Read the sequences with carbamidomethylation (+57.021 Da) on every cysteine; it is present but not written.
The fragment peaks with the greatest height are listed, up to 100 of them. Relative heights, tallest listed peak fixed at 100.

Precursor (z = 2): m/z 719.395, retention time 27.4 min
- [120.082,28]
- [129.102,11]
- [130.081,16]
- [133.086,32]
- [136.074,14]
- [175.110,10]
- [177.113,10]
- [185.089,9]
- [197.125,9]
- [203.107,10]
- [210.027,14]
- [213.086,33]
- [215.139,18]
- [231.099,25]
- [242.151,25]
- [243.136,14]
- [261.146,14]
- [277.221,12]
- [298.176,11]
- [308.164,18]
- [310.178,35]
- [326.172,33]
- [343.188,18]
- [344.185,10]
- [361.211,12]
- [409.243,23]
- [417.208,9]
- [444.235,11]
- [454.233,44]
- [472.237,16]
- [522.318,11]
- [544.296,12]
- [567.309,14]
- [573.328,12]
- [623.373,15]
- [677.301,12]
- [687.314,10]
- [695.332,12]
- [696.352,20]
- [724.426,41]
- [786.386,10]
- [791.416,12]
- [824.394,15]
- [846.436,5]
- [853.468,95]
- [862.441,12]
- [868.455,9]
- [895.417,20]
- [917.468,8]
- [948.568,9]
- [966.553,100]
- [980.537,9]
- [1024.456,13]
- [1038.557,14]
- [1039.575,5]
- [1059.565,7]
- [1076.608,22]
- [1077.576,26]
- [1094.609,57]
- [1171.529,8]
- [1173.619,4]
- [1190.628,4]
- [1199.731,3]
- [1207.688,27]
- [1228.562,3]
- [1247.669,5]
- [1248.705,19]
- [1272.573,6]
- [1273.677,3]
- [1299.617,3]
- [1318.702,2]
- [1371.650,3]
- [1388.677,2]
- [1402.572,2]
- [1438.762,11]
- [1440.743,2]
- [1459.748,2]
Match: ETLQLETTIVYK
Estimated confidence: 99%
Calculated monoisotopic mass: 1436.7763 Da
Share of listed intensity explained: 58%
Bond coverage: 9 of 11
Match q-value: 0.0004
Measured neutral mass: 1436.775 Da
Annotated peaks:
129.102: y1-H2O+
136.074: imm. Y
213.086: b2-H2O+
215.139: int(TL)
231.099: b2+
242.151: int(LQ)
243.136: int(LE)
310.178: y2+
326.172: b3-H2O+
344.185: b3+
409.243: y3+
454.233: b4-H2O+
472.237: b4+
522.318: y4+
567.309: b5-H2O+
623.373: y5+
696.352: b6-H2O+
724.426: y6+
853.468: y7+
966.553: y8+
1076.608: y9-H2O+
1077.576: y9-NH3+
1094.609: y9+
1207.688: y10+
1273.677: b11-H2O+

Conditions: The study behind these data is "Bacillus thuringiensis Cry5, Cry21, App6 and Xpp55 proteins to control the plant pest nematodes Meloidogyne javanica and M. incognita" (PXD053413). organism=Bacillus thuringiensis. Protein cleavage by trypsin. Measured on TripleTOF 6600.